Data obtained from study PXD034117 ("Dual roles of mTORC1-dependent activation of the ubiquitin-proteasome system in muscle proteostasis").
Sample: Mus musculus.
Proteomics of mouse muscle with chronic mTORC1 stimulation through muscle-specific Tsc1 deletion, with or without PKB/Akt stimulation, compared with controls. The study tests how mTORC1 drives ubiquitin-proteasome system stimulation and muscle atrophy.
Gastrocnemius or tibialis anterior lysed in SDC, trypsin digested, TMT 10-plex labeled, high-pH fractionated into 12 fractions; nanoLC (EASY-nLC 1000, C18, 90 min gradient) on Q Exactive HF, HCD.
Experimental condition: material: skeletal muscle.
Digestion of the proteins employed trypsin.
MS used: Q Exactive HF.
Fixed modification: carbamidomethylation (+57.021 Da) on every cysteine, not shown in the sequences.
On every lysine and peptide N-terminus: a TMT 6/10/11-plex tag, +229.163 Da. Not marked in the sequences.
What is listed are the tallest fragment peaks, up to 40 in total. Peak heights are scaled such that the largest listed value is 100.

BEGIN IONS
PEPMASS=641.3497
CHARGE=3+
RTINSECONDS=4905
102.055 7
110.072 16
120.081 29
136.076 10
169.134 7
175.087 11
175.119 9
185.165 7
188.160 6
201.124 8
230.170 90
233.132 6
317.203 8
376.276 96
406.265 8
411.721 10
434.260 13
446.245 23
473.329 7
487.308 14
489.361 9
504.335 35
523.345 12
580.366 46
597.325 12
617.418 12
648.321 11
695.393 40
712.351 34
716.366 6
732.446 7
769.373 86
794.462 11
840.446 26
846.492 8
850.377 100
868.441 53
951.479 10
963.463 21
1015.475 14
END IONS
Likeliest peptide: GFYDGVM[Oxidation]LVDGFK [90%]
PTMs: oxidation on M7
Matched intensity: 63%
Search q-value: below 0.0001
Organism: Mus musculus
Precursor neutral mass: 1921.027 Da
Stretches of unproven order: G1-F2
Marked peaks: immonium F 120.081, immonium Y 136.076, cleaved tag 230.170, y1+ 376.276, a2+ 406.265, b2+ 434.260, y2+ 523.345, y3+ 580.366, b3+ 597.325, y4+ 695.393, b4+ 712.351, b5+ 769.373, y5+ 794.462, a6+ 840.446, b6+ 868.441, b7-CH4SO+ 951.479, b7+ 1015.475